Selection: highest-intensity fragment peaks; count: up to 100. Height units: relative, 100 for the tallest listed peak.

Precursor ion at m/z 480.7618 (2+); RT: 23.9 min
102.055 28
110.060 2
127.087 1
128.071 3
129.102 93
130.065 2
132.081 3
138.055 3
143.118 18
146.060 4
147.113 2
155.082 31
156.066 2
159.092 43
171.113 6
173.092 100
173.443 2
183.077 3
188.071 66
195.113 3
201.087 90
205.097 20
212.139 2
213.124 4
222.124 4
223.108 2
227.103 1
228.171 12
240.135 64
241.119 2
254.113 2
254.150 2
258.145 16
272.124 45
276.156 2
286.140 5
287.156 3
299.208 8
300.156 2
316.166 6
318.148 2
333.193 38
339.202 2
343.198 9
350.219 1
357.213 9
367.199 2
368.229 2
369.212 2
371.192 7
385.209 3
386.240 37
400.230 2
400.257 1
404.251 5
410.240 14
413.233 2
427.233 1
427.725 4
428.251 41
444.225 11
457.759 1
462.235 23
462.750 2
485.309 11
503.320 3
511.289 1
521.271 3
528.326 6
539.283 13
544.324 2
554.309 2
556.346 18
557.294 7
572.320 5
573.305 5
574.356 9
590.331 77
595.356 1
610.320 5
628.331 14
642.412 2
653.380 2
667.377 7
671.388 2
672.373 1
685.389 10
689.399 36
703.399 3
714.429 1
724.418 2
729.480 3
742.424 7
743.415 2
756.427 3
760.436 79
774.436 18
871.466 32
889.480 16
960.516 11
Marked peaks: 205.097 y1 +W; 333.193 y2 +K; 462.235 y3 +E; 590.331 y4 +K; 689.399 y5 +V; 760.436 y6 +A; 889.480 y7 +E; 201.087 b2 +AE; 272.124 b3 +A; 371.192 b4 +V; 628.331 b6 +KE; 756.427 b7 +K; 316.166 y2-NH3; 444.225 y3-H2O; 572.320 y4-H2O; 573.305 y4-NH3; 287.156 y4-NH3++; 671.388 y5-H2O; 672.373 y5-NH3; 742.424 y6-H2O; 743.415 y6-NH3; 871.466 y7-H2O; 183.077 b2-H2O; 254.113 b3-H2O; 610.320 b6-H2O; 173.092 a2; 343.198 a4; 960.516 p; 143.118 internal AV-CO; 171.113 internal AV; 228.171 internal VK; 240.135 internal KE-H2O; 258.145 internal KE; 299.208 internal AVK; 300.156 internal EAV; 339.202 internal VKE-H2O; 357.213 internal VKE; 368.229 internal KEK-H2O; 386.240 internal KEK; 428.251 internal EAVK; 485.309 internal VKEK; 102.055 imm(E); 159.092 imm(W)
Proposed peptides:
  AEAVKEKW [0.99]
Mods: none | Elemental formula: C44H69N11O13 | Monoisotopic mass: 959.5076 Da | Precursor error: +1.5 ppm | Explained intensity: 71% | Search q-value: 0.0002 | Precursor neutral mass: 959.509 Da | Residues whose order the peaks leave open: none

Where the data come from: This sample is of Homo sapiens origin. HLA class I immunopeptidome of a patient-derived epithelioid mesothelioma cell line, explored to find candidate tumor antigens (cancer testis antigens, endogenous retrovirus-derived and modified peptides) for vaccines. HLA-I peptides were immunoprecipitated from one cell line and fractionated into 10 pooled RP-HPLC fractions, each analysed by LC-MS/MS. The peptides were not produced by a protease digestion step. Instrument of acquisition: Orbitrap Fusion.